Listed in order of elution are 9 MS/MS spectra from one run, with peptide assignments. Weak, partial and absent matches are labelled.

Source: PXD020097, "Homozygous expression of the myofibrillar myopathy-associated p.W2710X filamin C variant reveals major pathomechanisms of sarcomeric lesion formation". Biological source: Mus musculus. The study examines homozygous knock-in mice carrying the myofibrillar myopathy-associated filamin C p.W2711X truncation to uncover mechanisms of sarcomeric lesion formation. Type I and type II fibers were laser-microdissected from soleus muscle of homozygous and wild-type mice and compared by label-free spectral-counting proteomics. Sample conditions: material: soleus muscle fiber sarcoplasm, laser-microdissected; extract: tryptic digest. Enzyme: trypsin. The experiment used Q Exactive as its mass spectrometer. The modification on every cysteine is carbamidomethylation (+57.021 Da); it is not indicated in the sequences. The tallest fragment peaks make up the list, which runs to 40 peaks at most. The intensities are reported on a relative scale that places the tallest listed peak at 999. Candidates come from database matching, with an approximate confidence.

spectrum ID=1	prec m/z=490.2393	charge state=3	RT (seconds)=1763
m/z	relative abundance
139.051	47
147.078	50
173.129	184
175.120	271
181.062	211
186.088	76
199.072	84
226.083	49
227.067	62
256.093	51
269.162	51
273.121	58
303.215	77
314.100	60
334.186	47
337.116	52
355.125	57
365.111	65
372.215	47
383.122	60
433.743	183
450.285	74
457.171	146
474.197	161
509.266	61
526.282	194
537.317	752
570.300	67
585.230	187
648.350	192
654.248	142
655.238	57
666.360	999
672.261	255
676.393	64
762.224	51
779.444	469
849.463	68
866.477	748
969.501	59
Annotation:
- 175.120: y1 +R
- 303.215: y2 +K
- 450.285: y3 +F
- 537.317: y4 +S
- 269.162: y4 2+
- 666.360: y5 +E
- 779.444: y6 +L
- 866.477: y7 +S
- 433.743: y7 2+
- 526.282: y9 2+ +GQ
- 648.350: y5-H2O
- 226.083: b2-H2O
- 227.067: b2-NH3
- 314.100: b3-NH3
- 457.171: b5-H2O
- 585.230: b6-H2O
- 672.261: b7-H2O
- 186.088: internal GQ
- 273.121: internal SGQ
Possible sequences:
1) QDSSGQSLESFKR: very strong

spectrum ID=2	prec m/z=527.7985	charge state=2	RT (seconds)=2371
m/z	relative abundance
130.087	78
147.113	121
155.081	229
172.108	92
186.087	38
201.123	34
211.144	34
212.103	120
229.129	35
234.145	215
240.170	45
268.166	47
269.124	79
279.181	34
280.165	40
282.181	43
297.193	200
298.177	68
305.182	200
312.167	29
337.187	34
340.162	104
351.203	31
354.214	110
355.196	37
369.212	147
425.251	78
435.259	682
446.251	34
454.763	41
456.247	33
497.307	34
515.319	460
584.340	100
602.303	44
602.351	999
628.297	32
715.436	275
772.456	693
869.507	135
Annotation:
- 147.113: y1 +K
- 234.145: y2 +S
- 305.182: y3 +A
- 515.319: y5 +PL
- 602.351: y6 +S
- 715.436: y7 +I
- 772.456: y8 +G
- 869.507: y9 +P
- 435.259: y9 2+
- 186.087: b3 +AGG
- 340.162: b5 +PG
- 130.087: y1-NH3
- 497.307: y5-H2O
- 584.340: y6-H2O
- 454.763: y10-H2O 2+
- 312.167: a5
- 155.081: internal GP
- 201.123: internal IS
- 211.144: internal PL
- 212.103: internal GGP
- 268.166: internal PGI
- 269.124: internal GGPG
- 280.165: internal ISP-H2O
- 282.181: internal PLA
- 298.177: internal ISP
- 355.196: internal PGIS
- 369.212: internal SPLA
Possible sequences:
1) AGGPGISPLASK: very strong

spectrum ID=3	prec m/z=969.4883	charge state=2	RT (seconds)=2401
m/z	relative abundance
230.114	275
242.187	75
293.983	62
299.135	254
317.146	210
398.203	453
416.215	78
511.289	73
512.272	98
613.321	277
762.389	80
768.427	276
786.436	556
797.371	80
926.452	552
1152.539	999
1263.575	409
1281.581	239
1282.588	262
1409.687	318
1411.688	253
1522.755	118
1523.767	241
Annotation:
- 512.272: y4
- 613.321: y5 +T
- 926.452: y8 +PTD
- 1152.539: y10 +PE
- 1281.581: y11 +E
- 1409.687: y12 +K
- 1522.755: y13 +L
- 230.114: b2 +TQ
- 317.146: b3 +S
- 416.215: b4 +V
- 786.436: b7 +LKE
- 1263.575: y11-H2O
- 299.135: b3-H2O
- 398.203: b4-H2O
- 511.289: b5-H2O
- 768.427: b7-H2O
- 242.187: internal LK
- 1282.588: y11 isotope
Possible sequences:
1) TQSVLKEPEPTDTTTYK: very strong

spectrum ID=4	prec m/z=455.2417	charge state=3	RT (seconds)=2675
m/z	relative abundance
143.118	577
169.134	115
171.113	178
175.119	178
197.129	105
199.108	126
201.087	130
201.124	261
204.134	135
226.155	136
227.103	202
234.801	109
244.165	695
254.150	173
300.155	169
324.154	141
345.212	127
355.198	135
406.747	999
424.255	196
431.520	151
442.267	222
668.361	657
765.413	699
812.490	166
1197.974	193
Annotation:
- 244.165: y2 +PK
- 345.212: y3 +T
- 442.267: y4 +P
- 668.361: y6 +PE
- 765.413: y7 +P
- 171.113: b2 +AV
- 300.155: b3 +E
- 226.155: y2-H2O
- 424.255: y4-H2O
- 143.118: a2
- 199.108: internal PT
- 201.087: internal EA
- 227.103: internal PE
- 324.154: internal PPE
Possible sequences:
1) AVEVEAPPEPTPK: very strong

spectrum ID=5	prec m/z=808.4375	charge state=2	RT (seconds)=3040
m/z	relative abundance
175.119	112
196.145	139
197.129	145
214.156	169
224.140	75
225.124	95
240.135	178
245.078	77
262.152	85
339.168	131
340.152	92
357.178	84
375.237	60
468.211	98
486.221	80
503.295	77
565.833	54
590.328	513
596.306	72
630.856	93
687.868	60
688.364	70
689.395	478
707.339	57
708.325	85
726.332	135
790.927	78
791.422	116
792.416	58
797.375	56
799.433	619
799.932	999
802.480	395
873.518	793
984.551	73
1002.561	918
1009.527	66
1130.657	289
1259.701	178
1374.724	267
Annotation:
- 175.119: y1 +R
- 262.152: y2 +S
- 375.237: y3 +L
- 503.295: y4 +Q
- 590.328: y5 +S
- 689.395: y6 +V
- 802.480: y7 +L
- 873.518: y8 +A
- 1002.561: y9 +E
- 1130.657: y10 +K
- 565.833: y10 2+
- 1259.701: y11 +E
- 1374.724: y12 +D
- 687.868: y12 2+
- 357.178: b3 +QLD
- 486.221: b4 +E
- 984.551: y9-H2O
- 224.140: b2-H2O
- 225.124: b2-NH3
- 339.168: b3-H2O
- 340.152: b3-NH3
- 468.211: b4-H2O
- 596.306: b5-H2O
- 726.332: b6-NH3
- 797.375: b7-NH3
- 1009.527: b9-NH3
- 214.156: a2
- 799.433: prec-H2O 2+
- 799.932: prec-NH3 2+
- 245.078: internal DE
- 688.364: y12 2+ isotope
Possible sequences:
1) QLDEKEALVSQLSR: very strong

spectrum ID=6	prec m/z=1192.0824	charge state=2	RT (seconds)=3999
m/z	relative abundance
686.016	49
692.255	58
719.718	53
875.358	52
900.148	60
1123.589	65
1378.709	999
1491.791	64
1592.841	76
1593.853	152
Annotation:
- 1123.589: y10
- 1378.709: y13 +PSA
- 1491.791: y14 +I
- 1592.841: y15 +T
- 692.255: b6
Possible sequences:
1) NDFEDAVTIPSAPTNVHASEIR: weak

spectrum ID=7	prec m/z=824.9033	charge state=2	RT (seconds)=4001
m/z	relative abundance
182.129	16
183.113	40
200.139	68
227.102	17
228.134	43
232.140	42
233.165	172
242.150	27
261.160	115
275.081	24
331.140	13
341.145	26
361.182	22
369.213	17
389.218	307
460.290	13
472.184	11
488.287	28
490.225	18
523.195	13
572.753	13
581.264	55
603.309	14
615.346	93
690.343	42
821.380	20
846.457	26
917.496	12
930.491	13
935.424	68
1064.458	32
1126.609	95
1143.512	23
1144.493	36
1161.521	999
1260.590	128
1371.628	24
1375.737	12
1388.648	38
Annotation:
- 232.140: y2 +GR
- 361.182: y3 +E
- 490.225: y4 +E
- 603.309: y5 +I
- 690.343: y6 +S
- 821.380: y7 +M
- 935.424: y8 +N
- 1064.458: y9 +E
- 1161.521: y10 +P
- 581.264: y10 2+
- 1260.590: y11 +V
- 1388.648: y12 +Q
- 261.160: b2 +FI
- 389.218: b3 +Q
- 488.287: b4 +V
- 1143.512: y10-H2O
- 1144.493: y10-NH3
- 572.753: y10-NH3 2+
- 1371.628: y12-NH3
- 233.165: a2
- 460.290: a4
- 200.139: internal QV-CO
- 227.102: internal PE
- 228.134: internal QV
- 242.150: internal IQ
- 341.145: internal PEN
- 472.184: internal PENM
Possible sequences:
1) FIQVPENMSIEEGR: very strong

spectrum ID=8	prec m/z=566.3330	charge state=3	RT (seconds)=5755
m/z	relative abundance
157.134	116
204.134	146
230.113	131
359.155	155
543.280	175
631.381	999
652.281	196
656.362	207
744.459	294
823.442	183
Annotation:
- 204.134: y2 +GK
- 631.381: y7
- 744.459: y8 +L
- 543.280: b5
- 656.362: b6 +L
- 157.134: a2
- 230.113: internal TQ
- 359.155: internal TQE
Possible sequences:
1) AITQELPSLLGSIGLGK: strong

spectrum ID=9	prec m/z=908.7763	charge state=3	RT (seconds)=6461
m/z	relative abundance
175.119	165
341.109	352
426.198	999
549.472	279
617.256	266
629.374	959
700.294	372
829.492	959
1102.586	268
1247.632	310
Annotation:
- 175.119: y1 +R
- 629.374: y5
- 829.492: y7 +TV
- 1102.586: y10 +DSA
- 341.109: b4
- 617.256: b6 +LY
- 700.294: b7-H2O
Possible sequences:
1) [Gln->pyro-Glu]-QDGGLYTLSLGNEFGSDSATVNINIR: weak